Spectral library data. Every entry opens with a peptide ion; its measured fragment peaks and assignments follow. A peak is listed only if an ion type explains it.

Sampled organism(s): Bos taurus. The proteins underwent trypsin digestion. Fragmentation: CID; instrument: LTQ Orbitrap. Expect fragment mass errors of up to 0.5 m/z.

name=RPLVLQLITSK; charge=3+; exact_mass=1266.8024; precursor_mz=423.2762
peak       M/Z        Abundance  ion
1          254.03     8          b2+
2          281.19     10         y5++ or b5-H2O++
3          290.20     40         b5++
4          335.13     48         y3+
5          345.34     26         y6++ or b6-H2O++
6          354.33     84         b6++
7          367.32     10         b3+
8          448.36     84         y4+
9          466.40     100        b4+
10         508.96     9          b9-H2O++
11         517.91     22         b9++
12         561.37     93         y5+ or b10++
13         579.40     46         b5+
14         689.44     37         y6+
15         707.49     38         b6+
16         820.70     8          b7+
Probability: 99%

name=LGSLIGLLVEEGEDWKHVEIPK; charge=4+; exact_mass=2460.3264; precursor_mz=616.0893
peak       M/Z        Abundance  ion
1          258.08     5          b3+
2          466.36     6          b5-H2O+
3          519.18     7          y8++
4          565.79     14         y14+++
5          660.19     100        y17+++
6          669.59     18         y11++
7          697.84     45         y18+++
8          722.58     10         y6+
9          725.22     20         y12-H2O++ or y12-NH3++
10         733.98     18         y12++
11         749.58     28         b8-H2O+
12         764.89     41         y20+++
13         783.77     41         y21+++
14         789.65     12         y13-H2O++
15         798.47     85         y13++
16         848.17     83         y14++
17         904.80     37         y15++
18         961.16     8          y16++
19         989.82     45         y17++
Probability: 99%